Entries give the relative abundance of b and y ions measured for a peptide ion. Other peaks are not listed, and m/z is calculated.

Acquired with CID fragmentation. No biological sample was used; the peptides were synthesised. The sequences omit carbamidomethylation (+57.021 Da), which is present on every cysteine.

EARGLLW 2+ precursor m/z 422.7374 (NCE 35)
205.097(100)[y1]  318.181(9)[y2]  414.210(8)[b4]  527.294(5)[b5]  640.378(35)[b6]

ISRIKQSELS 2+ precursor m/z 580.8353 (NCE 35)
201.123(2)[b2]  219.134(4)[y2]  357.224(13)[b3]  363.735(4)[b6^2]  402.727(2)[y7^2]  407.251(6)[b7^2]
435.209(2)[y4]  470.309(15)[b4]  471.772(35)[b8^2]  480.777(2)[y8^2]  524.293(6)[y9^2]  528.314(100)[b9^2]
563.267(22)[y5]  598.404(27)[b5]  691.362(5)[y6]  726.462(29)[b6]  804.446(5)[y7]  813.494(7)[b7]
942.537(23)[b8]  960.547(2)[y8]  1047.579(1)[y9]

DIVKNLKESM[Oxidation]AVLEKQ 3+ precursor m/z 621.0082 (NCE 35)
202.611(2)[y3^2]  228.644(3)[b4^2]  229.118(10)[b2]  275.171(8)[y2]  328.187(7)[b3]  342.208(2)[b6^2]
404.214(5)[y3]  456.282(3)[b4]  461.239(1)[y8^2]  470.777(6)[b8^2]  514.293(3)[b9^2]  517.298(17)[y4]
570.325(4)[b5]  587.810(3)[b10^2]  589.808(4)[y10^2]  623.329(1)[b11^2]  646.350(5)[y11^2]  672.863(6)[b12^2]
683.409(11)[b6]  687.404(12)[y6]  703.371(29)[y12^2]  729.405(12)[b13^2]  767.419(34)[y13^2]  793.927(32)[b14^2]
811.504(7)[b7]  816.953(35)[y14^2]  834.439(3)[y7]  857.974(100)[b15^2]  921.471(5)[y8]  940.546(4)[b8]
1027.578(2)[b9]  1050.514(3)[y9]  1344.719(4)[b12]  1457.803(2)[b13]

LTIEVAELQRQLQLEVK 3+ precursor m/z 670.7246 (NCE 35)
215.139(4)[b2]  246.181(1)[y2]  429.258(2)[y7^2]  457.266(4)[b4]  488.308(2)[y4]  507.309(3)[y8^2]
556.334(4)[b5]  571.338(7)[y9^2]  577.332(6)[b10^2]  616.366(4)[y5]  627.371(4)[b6]  627.880(8)[y10^2]
641.362(5)[b11^2]  692.401(11)[y11^2]  727.920(37)[y12^2]  729.451(8)[y6]  756.414(2)[b7]  761.933(2)[b13^2]
777.454(31)[y13^2]  818.475(3)[b14^2]  841.975(50)[y14^2]  857.509(3)[y7]  869.498(3)[b8]  882.996(5)[b15^2]
898.517(100)[y15^2]  932.531(3)[b16^2]  949.041(17)[y16^2]  997.556(1)[b9]  1153.658(1)[b10]

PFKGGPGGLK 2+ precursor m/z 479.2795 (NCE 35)
147.113(2)[y1]  245.128(45)[b2]  260.197(2)[y2]  357.219(15)[y8^2]  373.223(15)[b3]  374.240(3)[y4]
406.227(5)[b9^2]  430.245(4)[b4]  430.753(28)[y9^2]  471.293(50)[y5]  487.266(1)[b5]  528.314(10)[y6]
585.336(89)[y7]  641.341(2)[b7]  698.362(3)[b8]  713.430(100)[y8]  811.446(11)[b9]  860.499(14)[y9]

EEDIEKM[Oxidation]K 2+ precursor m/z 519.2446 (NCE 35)
259.092(6)[b2]  276.147(8)[y4^2]  294.148(8)[y2]  332.689(13)[y5^2]  372.674(9)[b6^2]  374.119(4)[b3]
390.202(38)[y6^2]  422.243(36)[y3]  446.192(17)[b7^2]  454.723(23)[y7^2]  487.203(100)[b4]  551.286(26)[y4]
616.246(17)[b5]  664.370(17)[y5]  744.341(4)[b6]  779.397(26)[y6]  891.376(9)[b7]

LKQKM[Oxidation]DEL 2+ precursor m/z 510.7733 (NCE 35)
242.186(24)[b2]  261.145(5)[y2]  370.245(14)[b3]  376.171(3)[y3]  380.705(21)[b6^2]  390.184(3)[y6^2]
445.226(86)[b7^2]  454.231(100)[y7^2]  498.340(13)[b4]  523.207(5)[y4]  645.375(5)[b5]  651.302(19)[y5]
760.402(30)[b6]  779.360(48)[y6]  889.445(10)[b7]  907.455(5)[y7]

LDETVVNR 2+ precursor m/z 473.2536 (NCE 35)
175.119(3)[y1]  229.118(34)[b2]  289.162(23)[y2]  294.677(5)[y5^2]  358.161(19)[b3]  359.198(7)[y6^2]
388.230(100)[y3]  416.712(3)[y7^2]  459.209(16)[b4]  487.299(38)[y4]  558.277(40)[b5]  588.346(38)[y5]
657.345(8)[b6]  717.389(59)[y6]  771.388(2)[b7]  832.416(11)[y7]

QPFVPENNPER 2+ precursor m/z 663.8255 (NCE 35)
401.214(4)[y3]  428.201(16)[y7^2]  472.255(2)[b4]  477.736(4)[y8^2]  515.257(2)[y4]  551.270(2)[y9^2]
629.300(3)[y5]  758.343(1)[y6]  855.396(100)[y7]  954.464(1)[y8]  1101.532(2)[y9]